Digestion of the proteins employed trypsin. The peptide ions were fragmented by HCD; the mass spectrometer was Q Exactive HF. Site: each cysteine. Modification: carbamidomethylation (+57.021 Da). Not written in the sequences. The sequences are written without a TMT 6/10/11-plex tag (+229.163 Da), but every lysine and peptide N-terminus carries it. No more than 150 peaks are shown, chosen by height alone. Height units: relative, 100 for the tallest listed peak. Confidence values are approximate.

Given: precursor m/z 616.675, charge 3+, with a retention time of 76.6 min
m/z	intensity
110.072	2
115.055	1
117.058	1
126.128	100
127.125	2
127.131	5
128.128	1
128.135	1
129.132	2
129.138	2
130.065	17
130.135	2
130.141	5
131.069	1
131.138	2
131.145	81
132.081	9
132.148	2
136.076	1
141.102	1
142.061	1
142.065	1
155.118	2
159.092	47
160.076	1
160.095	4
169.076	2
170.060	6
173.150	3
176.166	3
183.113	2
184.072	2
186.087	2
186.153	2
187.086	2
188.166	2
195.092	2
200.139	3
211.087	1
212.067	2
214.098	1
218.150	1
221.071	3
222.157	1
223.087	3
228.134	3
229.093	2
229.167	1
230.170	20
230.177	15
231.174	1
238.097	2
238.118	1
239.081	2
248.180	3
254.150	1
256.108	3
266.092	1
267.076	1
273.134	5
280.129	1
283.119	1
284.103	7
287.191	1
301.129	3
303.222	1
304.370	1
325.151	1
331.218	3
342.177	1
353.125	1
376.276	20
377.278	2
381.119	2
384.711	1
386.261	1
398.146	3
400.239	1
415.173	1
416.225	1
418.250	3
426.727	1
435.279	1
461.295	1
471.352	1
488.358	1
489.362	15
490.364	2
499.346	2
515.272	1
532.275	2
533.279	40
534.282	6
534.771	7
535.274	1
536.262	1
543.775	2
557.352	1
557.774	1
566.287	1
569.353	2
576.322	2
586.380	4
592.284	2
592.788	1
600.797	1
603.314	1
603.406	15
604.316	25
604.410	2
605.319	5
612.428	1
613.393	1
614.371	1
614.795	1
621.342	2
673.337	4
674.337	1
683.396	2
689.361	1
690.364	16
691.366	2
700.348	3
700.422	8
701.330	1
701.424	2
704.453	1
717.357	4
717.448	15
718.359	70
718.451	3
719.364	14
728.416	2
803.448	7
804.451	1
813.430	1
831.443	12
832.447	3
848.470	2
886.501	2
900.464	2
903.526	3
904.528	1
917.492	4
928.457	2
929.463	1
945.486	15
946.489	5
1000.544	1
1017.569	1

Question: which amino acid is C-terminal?
Lysine, i.e. K.

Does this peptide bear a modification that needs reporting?
No.

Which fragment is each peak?
126.128 reporter | 131.145 reporter | 718.359 b5 | 159.092 immonium W | 533.279 b3 | 604.316 b4 | 230.170 intact tag | 376.276 y1 | 690.364 a5 | 945.486 b7 | 717.448 y4 | 489.362 y2 | 603.406 y3 | 719.364 b5 13C | 831.443 b6 | 700.422 y4-NH3 | 803.448 a6 | 534.282 b3 13C | 127.131 reporter | 273.134 int. NW-CO | 130.141 reporter | 946.489 b7 13C | 605.319 b4 13C | 586.380 y3-NH3 | 917.492 a7 | 160.095 immonium W 13C | 903.526 y5 | 331.218 b1 | 200.139 int. NI-CO | 832.447 b6 13C | 228.134 int. NI | 718.451 y4 13C | 418.250 b2 | 700.348 b5-H2O | 301.129 int. NW | 130.135 reporter | 928.457 b7-NH3 | 229.093 int. NN | 377.278 y1 13C | 691.366 a5 13C | 701.424 y4-NH3 13C | 604.410 y3 13C | 127.125 reporter | 131.138 reporter | 132.148 reporter 13C | 129.132 reporter | 886.501 y5-NH3 | 186.087 int. AN | 490.364 y2 13C | 129.138 reporter | 576.322 a4 | 515.272 b3-H2O | 804.451 a6 13C | 929.463 b7-NH3 13C | 1000.544 y6-NH3 | 303.222 a1 | 415.173 int. NWN | 231.174 intact tag 13C | 128.135 reporter | 904.528 y5 13C | 471.352 y2-H2O | 1017.569 y6 | 128.128 reporter | 701.330 b5-NH3 | 400.239 b2-H2O | 813.430 b6-H2O | 342.177 int. NIN

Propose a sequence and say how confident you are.
TSDANINWNNLK
How sure: 0.99

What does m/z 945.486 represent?
m/z 945.486 is labelled b7, which refers to the first 7 residues (TSDANIN), charge 1+.

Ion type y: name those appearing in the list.
y1, y2, y3, y4, y5 and y6.

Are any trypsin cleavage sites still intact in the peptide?
None were missed.

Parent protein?
Serotransferrin (TF, Q29443, Bos taurus), residues 457 to 468.